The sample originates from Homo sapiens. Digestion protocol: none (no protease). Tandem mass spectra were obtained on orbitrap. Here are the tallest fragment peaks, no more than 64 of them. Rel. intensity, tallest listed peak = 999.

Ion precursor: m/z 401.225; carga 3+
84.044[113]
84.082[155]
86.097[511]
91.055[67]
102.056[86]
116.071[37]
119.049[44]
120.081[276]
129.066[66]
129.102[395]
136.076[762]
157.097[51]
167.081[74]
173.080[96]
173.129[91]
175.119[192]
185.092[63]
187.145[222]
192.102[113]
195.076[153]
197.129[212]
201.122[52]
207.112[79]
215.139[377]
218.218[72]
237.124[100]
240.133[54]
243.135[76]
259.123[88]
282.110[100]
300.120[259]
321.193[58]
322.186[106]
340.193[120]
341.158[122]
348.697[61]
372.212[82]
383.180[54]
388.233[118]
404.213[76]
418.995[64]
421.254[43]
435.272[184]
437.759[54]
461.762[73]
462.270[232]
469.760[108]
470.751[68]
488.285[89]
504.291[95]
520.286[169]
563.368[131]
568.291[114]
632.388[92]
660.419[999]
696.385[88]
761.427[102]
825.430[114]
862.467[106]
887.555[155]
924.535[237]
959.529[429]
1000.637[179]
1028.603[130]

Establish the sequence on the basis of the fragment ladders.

In neutral form, the 3+ precursor at m/z 401.225 has a mass of 1200.653 Da.

Reading from the C-terminal end, the y series starts at water plus a proton (19.018):
y1 175.119: +156.101 = R
y2 322.186: +147.067 = F
y3 435.272: +113.086 = L/I
y4 563.368: +128.096 = K
y5 660.419: +97.051 = P
y7 862.467: +202.048 = a gap (could be D + S, in either order)
y8 959.529: +97.062 = P
Taking the last y ion from MH+ leaves 242.13 = a gap (could be E + L/I, or K + N, in either order)

b-ion series, N-terminus onward, starting at 1.007 (a proton):
b2 243.135: +242.128 = a gap (could be E + L/I, or K + N, in either order)
b3 340.193: +97.058 = P

These singly charged ions give only part of the sequence: <gap 242.128>P<gap 202.048>PKLFR. I and L are not distinguished.

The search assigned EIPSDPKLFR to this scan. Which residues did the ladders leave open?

The gap of 242.128 is EI, calculated 242.127.
The gap of 202.048 is SD, calculated 202.059.
Whole peptide: calculated 1200.650 Da, measured 1200.653.

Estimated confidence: very strong, 99%
Peak assignments:
mz,ion
84.04,imm. E-H2O
84.08,imm. K-NH3
86.10,imm. L/I
102.06,a1
120.08,imm. F
175.12,y1
215.14,a2
243.14,b2
282.11,internal PSD-H2O
300.12,internal PSD
322.19,y2
340.19,b3
388.23,y6^2
435.27,y3
563.37,y4
660.42,y5
862.47,y7
959.53,y8